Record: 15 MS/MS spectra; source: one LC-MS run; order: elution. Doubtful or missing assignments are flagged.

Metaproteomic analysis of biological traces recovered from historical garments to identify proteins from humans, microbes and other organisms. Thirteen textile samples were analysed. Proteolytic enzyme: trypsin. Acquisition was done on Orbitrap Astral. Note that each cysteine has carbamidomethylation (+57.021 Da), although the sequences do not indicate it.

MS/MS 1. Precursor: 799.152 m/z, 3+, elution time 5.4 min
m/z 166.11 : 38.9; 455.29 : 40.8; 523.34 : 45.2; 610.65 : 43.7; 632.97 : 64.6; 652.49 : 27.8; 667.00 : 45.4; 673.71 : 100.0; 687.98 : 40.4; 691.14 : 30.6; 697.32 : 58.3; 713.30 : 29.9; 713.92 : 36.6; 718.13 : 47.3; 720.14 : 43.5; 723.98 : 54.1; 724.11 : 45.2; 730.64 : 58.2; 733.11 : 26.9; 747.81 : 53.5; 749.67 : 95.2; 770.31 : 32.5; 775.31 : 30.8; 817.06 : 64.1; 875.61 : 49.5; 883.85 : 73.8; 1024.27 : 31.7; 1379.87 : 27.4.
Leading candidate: unknown
Observed mass: 2394.434 Da

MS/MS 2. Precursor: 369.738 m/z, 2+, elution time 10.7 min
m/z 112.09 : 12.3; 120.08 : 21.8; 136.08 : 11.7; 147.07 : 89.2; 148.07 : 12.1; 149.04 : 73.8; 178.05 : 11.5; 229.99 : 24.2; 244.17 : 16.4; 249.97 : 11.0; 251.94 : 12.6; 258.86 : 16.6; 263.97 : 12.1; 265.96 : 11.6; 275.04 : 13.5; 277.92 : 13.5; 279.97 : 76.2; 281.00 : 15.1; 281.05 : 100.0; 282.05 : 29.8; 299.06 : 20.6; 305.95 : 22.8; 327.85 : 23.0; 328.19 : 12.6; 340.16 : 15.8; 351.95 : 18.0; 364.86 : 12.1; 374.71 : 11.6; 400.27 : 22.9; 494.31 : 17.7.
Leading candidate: no peptide assigned
Observed mass: 737.461 Da

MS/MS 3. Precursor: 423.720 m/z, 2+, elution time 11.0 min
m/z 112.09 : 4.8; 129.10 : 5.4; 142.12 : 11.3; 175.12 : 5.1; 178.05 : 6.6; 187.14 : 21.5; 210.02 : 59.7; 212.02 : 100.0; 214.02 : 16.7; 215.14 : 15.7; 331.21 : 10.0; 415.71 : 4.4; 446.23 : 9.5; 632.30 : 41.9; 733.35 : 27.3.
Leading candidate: ITGEDVGR
Reliability: 0.90
Lower-ranked matches: none
Formula: C34H59N11O14
Bond coverage: 5 of 7
Observed mass: 845.425 Da
Marked peaks:
- 175.12: y1
- 331.21: y3
- 446.23: y4
- 632.30: y6
- 733.35: y7
- 215.14: b2
- 187.14: a2
- 112.09: immonium R-NH3

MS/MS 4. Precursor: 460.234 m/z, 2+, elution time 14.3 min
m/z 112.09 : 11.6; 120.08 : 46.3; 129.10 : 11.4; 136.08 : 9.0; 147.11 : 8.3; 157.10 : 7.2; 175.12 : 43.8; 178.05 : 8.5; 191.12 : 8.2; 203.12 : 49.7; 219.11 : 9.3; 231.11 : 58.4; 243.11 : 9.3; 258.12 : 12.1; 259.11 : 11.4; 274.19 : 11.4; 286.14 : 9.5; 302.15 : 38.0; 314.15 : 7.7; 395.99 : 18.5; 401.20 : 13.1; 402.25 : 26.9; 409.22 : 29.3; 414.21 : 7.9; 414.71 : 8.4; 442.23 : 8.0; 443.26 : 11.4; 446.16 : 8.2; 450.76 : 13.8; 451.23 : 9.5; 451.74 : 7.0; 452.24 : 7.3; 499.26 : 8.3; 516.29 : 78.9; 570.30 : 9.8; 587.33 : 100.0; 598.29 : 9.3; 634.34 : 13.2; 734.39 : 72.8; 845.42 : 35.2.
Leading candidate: no reliable match
Observed mass: 918.453 Da

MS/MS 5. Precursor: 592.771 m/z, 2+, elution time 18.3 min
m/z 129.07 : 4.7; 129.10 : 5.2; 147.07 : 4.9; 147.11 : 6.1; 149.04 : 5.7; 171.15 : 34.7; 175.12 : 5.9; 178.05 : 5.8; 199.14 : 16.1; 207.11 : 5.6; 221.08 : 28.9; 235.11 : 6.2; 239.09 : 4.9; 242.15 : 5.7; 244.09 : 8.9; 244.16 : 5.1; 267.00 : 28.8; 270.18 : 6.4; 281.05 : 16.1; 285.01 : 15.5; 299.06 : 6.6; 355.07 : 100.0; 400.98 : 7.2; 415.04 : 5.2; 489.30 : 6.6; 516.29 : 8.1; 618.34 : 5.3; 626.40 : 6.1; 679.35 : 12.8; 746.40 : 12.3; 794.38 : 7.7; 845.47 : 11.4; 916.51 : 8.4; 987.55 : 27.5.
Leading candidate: GADFDYGAAAAR
Reliability: 0.90
Lower-ranked matches: none
Formula: C51H73N15O18
Bond coverage: 6 of 11
Observed mass: 1183.527 Da
Marked peaks:
- 175.12: y1
- 516.29: y6
- 679.35: y7
- 794.38: y8
- 129.07: b2
- 244.09: b3
Apparently also in the isolation window: VVAAVQEQLTK (2+, m/z 593.35): y1 147.11, b2 199.14, b3 270.18, y4 489.30, y5 618.34, y6 746.40, y7 845.47, y8 916.51, y9 987.55

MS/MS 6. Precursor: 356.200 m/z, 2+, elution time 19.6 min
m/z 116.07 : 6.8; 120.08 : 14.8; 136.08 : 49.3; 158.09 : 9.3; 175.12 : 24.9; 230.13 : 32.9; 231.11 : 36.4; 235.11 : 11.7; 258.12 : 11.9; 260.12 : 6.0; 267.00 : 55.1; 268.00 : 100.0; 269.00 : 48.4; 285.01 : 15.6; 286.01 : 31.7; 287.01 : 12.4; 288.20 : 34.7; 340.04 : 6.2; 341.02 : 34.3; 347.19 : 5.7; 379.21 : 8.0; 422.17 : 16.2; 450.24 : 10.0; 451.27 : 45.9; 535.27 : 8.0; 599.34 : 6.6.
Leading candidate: not identified
Observed mass: 710.385 Da

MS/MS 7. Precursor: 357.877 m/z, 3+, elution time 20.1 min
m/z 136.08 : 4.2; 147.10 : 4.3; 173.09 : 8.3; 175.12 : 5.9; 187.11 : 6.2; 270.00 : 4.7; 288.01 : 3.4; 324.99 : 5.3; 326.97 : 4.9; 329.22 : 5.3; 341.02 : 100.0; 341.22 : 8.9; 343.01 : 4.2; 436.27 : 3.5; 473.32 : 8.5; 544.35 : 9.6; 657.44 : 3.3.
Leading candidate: AEDVLAGLKR
Reliability: 0.95
Lower-ranked matches: none
Formula: C46H82N14O15
Bond coverage: 5 of 9
Observed mass: 1070.609 Da
Marked peaks:
- 175.12: y1
- 473.32: y4
- 544.35: y5
- 657.44: y6
- 329.22: y6++
- 436.27: y8++
- 173.09: a2
- 341.22: int VLAG

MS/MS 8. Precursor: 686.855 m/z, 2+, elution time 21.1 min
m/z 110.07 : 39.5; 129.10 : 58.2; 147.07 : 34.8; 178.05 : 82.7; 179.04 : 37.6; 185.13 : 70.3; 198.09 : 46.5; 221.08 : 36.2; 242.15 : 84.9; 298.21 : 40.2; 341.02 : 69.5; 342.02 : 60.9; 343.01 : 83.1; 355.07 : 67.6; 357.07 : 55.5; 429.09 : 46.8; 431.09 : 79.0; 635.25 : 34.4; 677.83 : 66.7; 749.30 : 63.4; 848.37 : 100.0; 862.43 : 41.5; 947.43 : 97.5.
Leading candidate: ALIQVVNCNGER
Reliability: 0.98
Lower-ranked matches: none
Formula: C56H97N19O19S
Bond coverage: 5 of 11
Observed mass: 1371.695 Da
Marked peaks:
- 749.30: y6
- 848.37: y7
- 947.43: y8
- 185.13: b2
- 298.21: b3

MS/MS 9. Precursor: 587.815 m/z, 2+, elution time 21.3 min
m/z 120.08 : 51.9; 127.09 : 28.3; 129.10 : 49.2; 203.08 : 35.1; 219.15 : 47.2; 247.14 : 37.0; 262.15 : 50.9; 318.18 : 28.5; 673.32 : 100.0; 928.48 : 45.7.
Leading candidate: FVAALPNTGER
Reliability: 0.80
Lower-ranked matches: other - 0.20
Observed mass: 1173.615 Da
Marked peaks:
- 673.32: y6
- 928.48: y9
- 247.14: b2
- 318.18: b3
- 219.15: a2
- 120.08: immonium F

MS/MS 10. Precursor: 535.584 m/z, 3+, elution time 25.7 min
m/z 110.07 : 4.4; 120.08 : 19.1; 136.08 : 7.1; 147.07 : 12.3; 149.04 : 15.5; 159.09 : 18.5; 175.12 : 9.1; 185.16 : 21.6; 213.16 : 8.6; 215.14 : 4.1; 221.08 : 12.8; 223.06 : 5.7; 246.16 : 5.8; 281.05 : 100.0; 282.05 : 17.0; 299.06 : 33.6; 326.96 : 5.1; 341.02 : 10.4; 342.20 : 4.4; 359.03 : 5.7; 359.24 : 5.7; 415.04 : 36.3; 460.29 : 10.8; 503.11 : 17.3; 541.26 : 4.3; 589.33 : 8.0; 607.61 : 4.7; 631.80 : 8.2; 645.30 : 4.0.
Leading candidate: unknown
Observed mass: 1603.730 Da

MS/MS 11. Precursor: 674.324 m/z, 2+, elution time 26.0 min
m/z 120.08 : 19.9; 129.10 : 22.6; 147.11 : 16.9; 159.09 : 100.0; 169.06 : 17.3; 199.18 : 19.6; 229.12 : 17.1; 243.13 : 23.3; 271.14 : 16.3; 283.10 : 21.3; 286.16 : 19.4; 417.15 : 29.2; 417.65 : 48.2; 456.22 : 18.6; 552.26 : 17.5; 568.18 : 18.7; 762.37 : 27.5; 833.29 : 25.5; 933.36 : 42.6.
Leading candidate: unassigned
Observed mass: 1346.633 Da

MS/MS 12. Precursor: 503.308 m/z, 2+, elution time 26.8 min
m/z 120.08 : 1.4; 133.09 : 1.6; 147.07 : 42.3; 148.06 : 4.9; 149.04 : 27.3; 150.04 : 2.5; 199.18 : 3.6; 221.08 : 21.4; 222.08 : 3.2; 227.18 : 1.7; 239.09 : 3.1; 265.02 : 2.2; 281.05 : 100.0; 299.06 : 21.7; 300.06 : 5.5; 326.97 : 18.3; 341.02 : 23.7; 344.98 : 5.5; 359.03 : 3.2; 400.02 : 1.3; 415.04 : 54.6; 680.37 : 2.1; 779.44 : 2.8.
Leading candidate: LIVK[+42.0106]ATYR
Reliability: 0.40
Lower-ranked matches: other - 0.60
Observed mass: 1004.601 Da
Marked peaks:
- 680.37: y5
- 779.44: y6
- 227.18: b2
- 199.18: a2

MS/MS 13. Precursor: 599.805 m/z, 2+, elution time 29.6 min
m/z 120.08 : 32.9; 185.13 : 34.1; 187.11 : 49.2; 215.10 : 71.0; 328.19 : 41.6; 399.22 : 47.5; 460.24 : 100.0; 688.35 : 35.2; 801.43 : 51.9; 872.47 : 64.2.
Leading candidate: YYAIDLSPEK
Reliability: 0.90
Lower-ranked matches: none
Formula: C56H83N11O18
Bond coverage: 4 of 9
Observed mass: 1197.595 Da
Marked peaks:
- 460.24: y4
- 688.35: y6
- 801.43: y7
- 872.47: y8
- 185.13: int AI

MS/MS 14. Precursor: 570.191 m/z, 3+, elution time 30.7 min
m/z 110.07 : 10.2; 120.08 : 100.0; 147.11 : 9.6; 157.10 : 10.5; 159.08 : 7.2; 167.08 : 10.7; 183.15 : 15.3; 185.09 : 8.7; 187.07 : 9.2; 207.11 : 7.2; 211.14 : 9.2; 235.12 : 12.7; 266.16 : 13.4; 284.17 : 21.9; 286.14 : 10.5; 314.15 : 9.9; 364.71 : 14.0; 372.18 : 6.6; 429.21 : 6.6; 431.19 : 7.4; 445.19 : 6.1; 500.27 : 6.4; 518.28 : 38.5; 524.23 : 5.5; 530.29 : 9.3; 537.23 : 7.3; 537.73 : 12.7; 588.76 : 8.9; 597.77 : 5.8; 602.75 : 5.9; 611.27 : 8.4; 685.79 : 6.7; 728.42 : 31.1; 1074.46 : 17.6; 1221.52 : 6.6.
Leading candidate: no peptide assigned
Observed mass: 1707.551 Da

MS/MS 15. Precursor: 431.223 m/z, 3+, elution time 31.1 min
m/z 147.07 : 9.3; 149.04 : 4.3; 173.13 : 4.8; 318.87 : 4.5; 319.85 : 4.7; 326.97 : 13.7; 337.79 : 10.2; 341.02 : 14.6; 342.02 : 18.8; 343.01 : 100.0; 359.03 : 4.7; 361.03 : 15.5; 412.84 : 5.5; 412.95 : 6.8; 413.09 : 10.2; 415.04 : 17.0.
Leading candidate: no peptide assigned
Observed mass: 1290.647 Da